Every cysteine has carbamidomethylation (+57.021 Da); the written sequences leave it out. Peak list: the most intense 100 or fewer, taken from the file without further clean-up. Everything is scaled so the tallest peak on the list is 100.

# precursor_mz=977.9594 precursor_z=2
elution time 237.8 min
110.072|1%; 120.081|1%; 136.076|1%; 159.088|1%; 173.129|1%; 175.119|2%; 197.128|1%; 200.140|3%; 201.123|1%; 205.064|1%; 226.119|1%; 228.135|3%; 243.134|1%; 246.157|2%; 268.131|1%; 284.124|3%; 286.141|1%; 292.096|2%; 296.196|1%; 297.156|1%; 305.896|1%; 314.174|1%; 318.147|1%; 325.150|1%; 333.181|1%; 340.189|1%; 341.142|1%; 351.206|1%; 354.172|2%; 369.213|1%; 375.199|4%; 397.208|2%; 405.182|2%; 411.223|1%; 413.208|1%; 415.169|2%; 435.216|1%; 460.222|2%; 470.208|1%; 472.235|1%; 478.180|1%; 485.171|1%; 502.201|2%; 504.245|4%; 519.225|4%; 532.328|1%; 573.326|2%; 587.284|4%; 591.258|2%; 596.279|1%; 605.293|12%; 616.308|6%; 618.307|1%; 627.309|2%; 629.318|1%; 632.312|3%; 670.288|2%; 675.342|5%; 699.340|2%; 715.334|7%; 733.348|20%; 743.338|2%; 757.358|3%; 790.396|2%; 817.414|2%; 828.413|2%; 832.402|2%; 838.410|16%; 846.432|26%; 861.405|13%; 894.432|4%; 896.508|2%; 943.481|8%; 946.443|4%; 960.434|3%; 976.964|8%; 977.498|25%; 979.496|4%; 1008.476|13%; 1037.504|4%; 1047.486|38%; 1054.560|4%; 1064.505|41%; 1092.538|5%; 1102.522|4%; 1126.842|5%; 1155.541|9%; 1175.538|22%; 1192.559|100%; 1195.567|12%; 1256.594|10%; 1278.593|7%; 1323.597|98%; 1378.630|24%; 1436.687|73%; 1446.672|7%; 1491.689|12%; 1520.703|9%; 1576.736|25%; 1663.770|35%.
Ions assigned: 173.13 -> internal LS-CO, 175.12 -> y1+, 200.14 -> a2+, 201.12 -> internal LS, 205.06 -> internal GM(+15.99), 228.14 -> b2+, 246.16 -> y2+, 292.10 -> internal SGM(+15.99), 297.16 -> b3-H2O+, 318.15 -> internal GM(+15.99)L, 354.17 -> b4-H2O+, 375.20 -> y3+, 405.18 -> internal LSGM(+15.99), 460.22 -> internal QW(+31.99)I, 478.18 -> internal MQW(+31.99), 502.20 -> b5-NH3+, 504.25 -> y4+, 519.23 -> b5+, 587.28 -> y5-H2O+, 591.26 -> internal LMQW(+31.99), 605.29 -> y5+, 632.31 -> b6+, 715.33 -> y6-H2O+, 733.35 -> y6+, 828.41 -> y7-H2O+, 846.43 -> y7+, 1047.49 -> y8-NH3+, 1064.51 -> y8+, 1175.54 -> y9-NH3+, 1192.56 -> y9+, 1323.60 -> y10+, 1436.69 -> y11+, 1576.74 -> y13-CH4SO+, 1663.77 -> y14-CH4SO+
Plausible peptides:
1. NLSGM(+15.99)LMQW(+31.99)IQTEEAR, fairly confident
PTMs: oxidation on M5 and dioxidation on W9
Theoretical neutral mass: 1953.8924 Da
Precursor error: +6.0 ppm
Explained intensity: 66%
Protein match: Lysine decarboxylase domain-containing protein (BN1205_060750, B9Q6L3)
Protein positions: 149-164
Organism: Toxoplasma gondii
Observed mass: 1953.904 Da
Order taken from the database: N1-L2, S3-M5

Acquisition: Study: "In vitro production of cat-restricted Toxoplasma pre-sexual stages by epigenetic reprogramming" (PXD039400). Species listed for the study: Homo sapiens and Toxoplasma gondii RH. Sample conditions: strain: RH AP2XII-1 mAID / AP2XI-2 mAID; material: infected human foreskin fibroblast cells; genotype: AP2XII-1 and AP2XI-2 conditional double knockdown (auxin-inducible degron); treatment: indole-3-acetic acid (AP2 depletion); time: 48 h; medium: DMEM with 10% fetal bovine serum. Proteolysis: trypsin. Source instrument: Q Exactive HF.